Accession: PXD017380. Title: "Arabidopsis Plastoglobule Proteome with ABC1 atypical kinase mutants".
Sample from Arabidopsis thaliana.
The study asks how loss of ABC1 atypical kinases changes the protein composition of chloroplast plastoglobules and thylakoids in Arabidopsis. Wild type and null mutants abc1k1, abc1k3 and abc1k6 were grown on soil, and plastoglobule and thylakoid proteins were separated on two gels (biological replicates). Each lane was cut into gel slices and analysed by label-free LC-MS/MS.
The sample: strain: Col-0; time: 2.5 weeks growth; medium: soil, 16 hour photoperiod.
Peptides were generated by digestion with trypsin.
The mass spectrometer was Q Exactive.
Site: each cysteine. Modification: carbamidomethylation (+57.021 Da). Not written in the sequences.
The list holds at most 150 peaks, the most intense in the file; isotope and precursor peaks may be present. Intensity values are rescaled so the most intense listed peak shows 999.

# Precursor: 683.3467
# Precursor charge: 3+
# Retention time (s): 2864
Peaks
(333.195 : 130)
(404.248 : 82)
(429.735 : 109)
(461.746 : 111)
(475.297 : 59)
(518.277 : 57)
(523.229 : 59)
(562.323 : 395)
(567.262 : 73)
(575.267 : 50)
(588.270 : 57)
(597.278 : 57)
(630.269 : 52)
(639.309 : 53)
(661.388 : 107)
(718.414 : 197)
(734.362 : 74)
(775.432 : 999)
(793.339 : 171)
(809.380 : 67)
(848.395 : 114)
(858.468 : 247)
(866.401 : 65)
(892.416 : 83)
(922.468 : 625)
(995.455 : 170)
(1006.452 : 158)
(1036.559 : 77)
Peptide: GFTNFALDFLM[+15.9949]GGVSAAVSK, probability 90%
PTMs: oxidation on M11; Calculated monoisotopic mass: 2047.0085 Da; Share of listed intensity explained: 77%; Bonds covered: 10 of 19; Precursor neutral mass: 2047.018 Da
Interpreted peaks:
* 404.248 = y4
* 475.297 = y5 +A
* 562.323 = y6 +S
* 661.388 = y7 +V
* 718.414 = y8 +G
* 775.432 = y9 +G
* 922.468 = y10 +M[+15.9949]
* 461.746 = y10++
* 518.277 = y11++ +L
* 567.262 = b5
* 866.401 = b8 +ALD
* 858.468 = y10-CH4SO
* 429.735 = y10-CH4SO++
* 734.362 = b7-NH3
* 848.395 = b8-H2O
* 995.455 = b9-H2O